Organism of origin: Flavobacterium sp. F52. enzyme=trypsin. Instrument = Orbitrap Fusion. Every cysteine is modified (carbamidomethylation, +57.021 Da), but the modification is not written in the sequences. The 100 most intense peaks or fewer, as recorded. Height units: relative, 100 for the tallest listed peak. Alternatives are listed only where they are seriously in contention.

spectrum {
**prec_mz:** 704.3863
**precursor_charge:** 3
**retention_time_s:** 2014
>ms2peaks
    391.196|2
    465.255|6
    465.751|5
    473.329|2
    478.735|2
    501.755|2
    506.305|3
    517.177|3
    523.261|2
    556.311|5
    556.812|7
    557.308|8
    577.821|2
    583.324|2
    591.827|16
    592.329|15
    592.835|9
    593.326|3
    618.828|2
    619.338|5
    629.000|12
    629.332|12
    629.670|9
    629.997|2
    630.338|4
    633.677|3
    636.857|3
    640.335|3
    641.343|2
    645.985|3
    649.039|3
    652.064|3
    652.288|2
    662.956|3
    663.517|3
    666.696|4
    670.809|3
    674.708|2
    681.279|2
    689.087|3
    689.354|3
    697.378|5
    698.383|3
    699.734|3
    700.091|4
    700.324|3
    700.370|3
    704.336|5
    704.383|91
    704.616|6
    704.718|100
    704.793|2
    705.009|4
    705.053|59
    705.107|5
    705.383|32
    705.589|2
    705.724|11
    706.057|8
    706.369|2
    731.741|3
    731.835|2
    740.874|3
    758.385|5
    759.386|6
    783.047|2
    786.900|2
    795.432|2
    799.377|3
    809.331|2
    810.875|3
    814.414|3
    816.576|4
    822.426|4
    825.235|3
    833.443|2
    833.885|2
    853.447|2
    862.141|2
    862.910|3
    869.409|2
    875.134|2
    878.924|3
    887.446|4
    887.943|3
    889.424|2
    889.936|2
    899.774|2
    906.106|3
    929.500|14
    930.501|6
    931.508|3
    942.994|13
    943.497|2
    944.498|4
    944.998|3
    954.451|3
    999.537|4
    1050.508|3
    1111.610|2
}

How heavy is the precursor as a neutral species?
It is 2110.137 Da, since (m/z − 1.00728) × 3 gives that value.

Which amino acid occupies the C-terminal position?
Arginine, symbol R.

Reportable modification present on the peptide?
None to report.

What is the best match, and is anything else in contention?
LILEKDYVHAPNLTELSR
Assignment confidence: secure, 99%

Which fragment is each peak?
465.255  y8 2+
556.311  b9 2+
556.812  b9 2+ M+1
557.308  b9 2+ M+2
583.324  b10-NH3 2+
591.827  b10 2+
592.329  b10 2+ M+1
592.835  b10 2+ M+2
618.828  y11 2+
629.000  y16 3+
629.332  y16 3+ M+1
629.670  y16 3+ M+2
697.378  b12 2+
700.370  y12 2+
704.383  precursor 3+
704.718  precursor 3+ M+1
705.053  precursor 3+ M+2
705.383  precursor 3+ M+3
795.432  b14-H2O 2+
929.500  y8
930.501  y8 M+1
931.508  y8 M+2
942.994  y16 2+
943.497  y16 2+ M+1
999.537  y17 2+
1111.610  b9